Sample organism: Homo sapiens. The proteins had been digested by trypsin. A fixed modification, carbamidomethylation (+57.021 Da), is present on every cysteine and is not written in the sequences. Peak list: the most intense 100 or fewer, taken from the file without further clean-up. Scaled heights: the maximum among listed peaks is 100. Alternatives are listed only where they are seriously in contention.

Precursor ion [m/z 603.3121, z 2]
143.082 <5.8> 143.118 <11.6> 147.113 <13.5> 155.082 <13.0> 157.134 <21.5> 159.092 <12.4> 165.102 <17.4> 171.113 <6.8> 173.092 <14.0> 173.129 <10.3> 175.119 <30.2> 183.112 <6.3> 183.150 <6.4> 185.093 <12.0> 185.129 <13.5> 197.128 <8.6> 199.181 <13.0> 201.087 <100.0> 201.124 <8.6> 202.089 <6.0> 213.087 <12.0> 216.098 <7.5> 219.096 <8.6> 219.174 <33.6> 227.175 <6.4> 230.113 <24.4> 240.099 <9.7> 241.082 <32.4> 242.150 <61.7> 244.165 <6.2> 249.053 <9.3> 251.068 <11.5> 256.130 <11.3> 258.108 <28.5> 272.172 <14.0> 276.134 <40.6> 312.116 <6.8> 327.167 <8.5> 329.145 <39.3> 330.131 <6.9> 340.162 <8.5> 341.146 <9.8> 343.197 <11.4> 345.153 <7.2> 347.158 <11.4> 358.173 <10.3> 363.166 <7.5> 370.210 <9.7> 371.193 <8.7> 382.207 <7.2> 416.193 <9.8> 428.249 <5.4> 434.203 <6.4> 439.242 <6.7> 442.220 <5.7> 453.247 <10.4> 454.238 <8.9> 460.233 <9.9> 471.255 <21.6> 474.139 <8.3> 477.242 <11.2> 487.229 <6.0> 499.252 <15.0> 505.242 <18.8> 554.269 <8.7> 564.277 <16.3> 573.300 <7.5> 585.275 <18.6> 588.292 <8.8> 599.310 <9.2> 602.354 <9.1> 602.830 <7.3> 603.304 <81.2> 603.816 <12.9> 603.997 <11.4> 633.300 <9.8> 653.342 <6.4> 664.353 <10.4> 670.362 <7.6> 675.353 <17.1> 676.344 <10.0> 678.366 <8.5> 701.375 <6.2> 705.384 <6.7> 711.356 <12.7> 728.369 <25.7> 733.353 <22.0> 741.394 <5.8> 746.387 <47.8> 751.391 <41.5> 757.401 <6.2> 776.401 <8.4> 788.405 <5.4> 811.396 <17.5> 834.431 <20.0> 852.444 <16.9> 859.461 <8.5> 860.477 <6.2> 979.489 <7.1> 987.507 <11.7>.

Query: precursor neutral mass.
With 1.00728 as the proton mass, (m/z − 1.00728) × 2 = 1204.610 Da.

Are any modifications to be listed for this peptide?
No, nothing to report.

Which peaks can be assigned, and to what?
219.096 y2 +EA | 347.158 y3 +Q | 460.233 y4 +L | 588.292 y6 +GA | 701.375 y7 +I | 276.134 b2 +FQ | 363.166 b3 +S | 434.203 b4 +A | 505.242 b5 +A | 675.353 b7 +IG | 746.387 b8 +A | 859.461 b9 +L | 987.507 b10 +Q | 201.087 y2-H2O | 329.145 y3-H2O | 330.131 y3-NH3 | 442.220 y4-H2O | 345.153 b3-H2O | 416.193 b4-H2O | 487.229 b5-H2O | 728.369 b8-H2O | 477.242 a5 | 230.113 internal-SAA | 242.150 internal-AIG | 343.197 internal-SAAI | 358.173 internal-QSAA | 370.210 internal-GALQ | 371.193 internal-LQE | 202.089 y2-H2O 13C

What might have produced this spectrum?
FQSAAIGALQEA [0.99]

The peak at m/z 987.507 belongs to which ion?
m/z 987.507 is identified as b10, representing the first 10 residues (FQSAAIGALQ), charge 1+.

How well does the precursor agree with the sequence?
The expected m/z is 603.3117, making the error +0.7 ppm.

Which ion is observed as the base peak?
m/z 201.087 represents y2-H2O, namely the last 2 residues (EA), charge 1+ after loss of water.